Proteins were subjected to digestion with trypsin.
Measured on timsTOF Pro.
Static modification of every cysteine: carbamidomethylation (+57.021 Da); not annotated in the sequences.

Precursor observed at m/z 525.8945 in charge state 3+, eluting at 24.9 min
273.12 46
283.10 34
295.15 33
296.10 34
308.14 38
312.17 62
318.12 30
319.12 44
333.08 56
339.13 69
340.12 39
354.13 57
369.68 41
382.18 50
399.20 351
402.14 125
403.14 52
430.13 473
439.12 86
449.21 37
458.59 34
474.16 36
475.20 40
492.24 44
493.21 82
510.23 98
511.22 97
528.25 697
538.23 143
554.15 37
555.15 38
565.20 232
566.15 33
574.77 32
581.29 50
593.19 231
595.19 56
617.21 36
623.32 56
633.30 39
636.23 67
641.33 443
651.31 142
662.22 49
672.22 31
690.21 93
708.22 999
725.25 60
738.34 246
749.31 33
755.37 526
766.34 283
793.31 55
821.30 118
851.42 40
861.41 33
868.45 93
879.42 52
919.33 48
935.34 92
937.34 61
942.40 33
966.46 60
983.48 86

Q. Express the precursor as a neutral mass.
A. 1574.662 Da = 3 × (m/z − 1.00728).

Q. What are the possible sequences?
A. PGDCYDINLESHR
Confidence: 0.99

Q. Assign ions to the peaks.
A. y2-NH3 295.15, y2 312.17, int(GDC) 333.08, int(ESH) 354.13, y6-NH3++ 369.68, y3-NH3 382.18, y3 399.20, a4 402.14, b4 430.13, int(DCY) 439.12, y8++ 492.24, y4-H2O 510.23, y4-NH3 511.22, y4 528.25, a5 565.20, b5 593.19, y5-H2O 623.32, y5 641.33, b6-H2O 690.21, b6 708.22, y6-NH3 738.34, y6 755.37, a7 793.31, b7 821.30, y7-NH3 851.42, y7 868.45, b8 935.34, y8-NH3 966.46, y8 983.48

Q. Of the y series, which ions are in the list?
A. y2, y3, y4, y5, y6, y7 and y8.

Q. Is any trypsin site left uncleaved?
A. No.

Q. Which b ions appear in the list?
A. b4, b5, b6, b7 and b8.

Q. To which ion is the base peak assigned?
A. Ion b6 is the peak at m/z 708.22: the first 6 residues (PGDCYD), charge 1+.